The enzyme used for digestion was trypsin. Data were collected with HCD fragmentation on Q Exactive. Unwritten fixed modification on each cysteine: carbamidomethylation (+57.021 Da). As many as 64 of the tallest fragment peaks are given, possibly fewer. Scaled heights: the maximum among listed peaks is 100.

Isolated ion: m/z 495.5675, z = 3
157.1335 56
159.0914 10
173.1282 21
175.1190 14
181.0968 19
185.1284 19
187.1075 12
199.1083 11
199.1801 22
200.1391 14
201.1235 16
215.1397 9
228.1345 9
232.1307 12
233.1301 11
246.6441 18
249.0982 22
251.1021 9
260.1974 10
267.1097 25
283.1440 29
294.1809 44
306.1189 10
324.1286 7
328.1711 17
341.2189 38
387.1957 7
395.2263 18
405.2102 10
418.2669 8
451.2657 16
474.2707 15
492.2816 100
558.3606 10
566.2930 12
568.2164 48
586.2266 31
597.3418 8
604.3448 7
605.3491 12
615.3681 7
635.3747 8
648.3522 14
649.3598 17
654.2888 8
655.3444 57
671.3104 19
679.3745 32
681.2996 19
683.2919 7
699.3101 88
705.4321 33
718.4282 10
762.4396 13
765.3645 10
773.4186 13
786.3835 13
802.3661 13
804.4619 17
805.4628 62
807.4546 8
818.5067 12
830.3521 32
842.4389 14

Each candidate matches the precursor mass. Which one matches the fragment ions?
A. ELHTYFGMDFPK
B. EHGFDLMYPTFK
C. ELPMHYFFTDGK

B - EHGFDLMYPTFK. Counting the matched b and y ions gives 0 for A, 12 for B and 0 for C.

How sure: 0.99
Peaks accounted for:
* 181.0968 = internal PT-H2O
* 199.1083 = internal PT
* 246.6441 = y4++
* 249.0982 = b2-H2O
* 267.1097 = b2
* 294.1809 = y2
* 306.1189 = b3-H2O
* 324.1286 = b3
* 328.1711 = y5++
* 395.2263 = y3
* 474.2707 = y4-H2O
* 492.2816 = y4
* 568.2164 = b5-H2O
* 586.2266 = b5
* 655.3444 = y5
* 671.3104 = a6
* 681.2996 = b6-H2O
* 699.3101 = b6
* 786.3835 = y6
* 830.3521 = b7